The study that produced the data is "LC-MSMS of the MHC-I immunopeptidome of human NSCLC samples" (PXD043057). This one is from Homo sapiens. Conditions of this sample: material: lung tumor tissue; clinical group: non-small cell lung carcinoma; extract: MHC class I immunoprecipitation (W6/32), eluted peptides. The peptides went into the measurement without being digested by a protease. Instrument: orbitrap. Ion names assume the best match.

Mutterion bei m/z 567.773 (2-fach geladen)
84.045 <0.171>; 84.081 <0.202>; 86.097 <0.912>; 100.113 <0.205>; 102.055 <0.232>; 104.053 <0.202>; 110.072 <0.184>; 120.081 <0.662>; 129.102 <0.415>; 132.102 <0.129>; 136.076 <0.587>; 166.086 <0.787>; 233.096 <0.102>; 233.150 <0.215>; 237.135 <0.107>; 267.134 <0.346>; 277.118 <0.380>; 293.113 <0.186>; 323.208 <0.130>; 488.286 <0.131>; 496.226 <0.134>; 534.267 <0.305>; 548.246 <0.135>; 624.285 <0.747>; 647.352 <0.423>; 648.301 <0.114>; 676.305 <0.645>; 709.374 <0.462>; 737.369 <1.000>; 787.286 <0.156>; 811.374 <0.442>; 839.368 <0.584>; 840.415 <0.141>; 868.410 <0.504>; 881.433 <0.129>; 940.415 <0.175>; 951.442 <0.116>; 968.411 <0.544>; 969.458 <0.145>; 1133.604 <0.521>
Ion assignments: immonium Q-NH3 (84.045); immonium L/I (86.097); immonium M (104.053); immonium H (110.072); immonium F (120.081); y1 (166.086); internal-MT (233.096); y2 (267.134); b4 (496.226); b5 (624.285); a6 (709.374); b6 (737.369); a7 (840.415); b7 (868.410); b8-H2O (951.442); b8 (969.458)
Suggested sequence: RHSDQIMTF - 99%
Chemical formula: C48H75N15O15S
Explained intensity: 48%
Bond coverage: 5 of 8
From protein: BRCA1-A complex subunit Abraxas 1 (ABRAXAS1, Q6UWZ7)
Protein positions: 104-112
Species: Homo sapiens
Observed mass: 1133.531 Da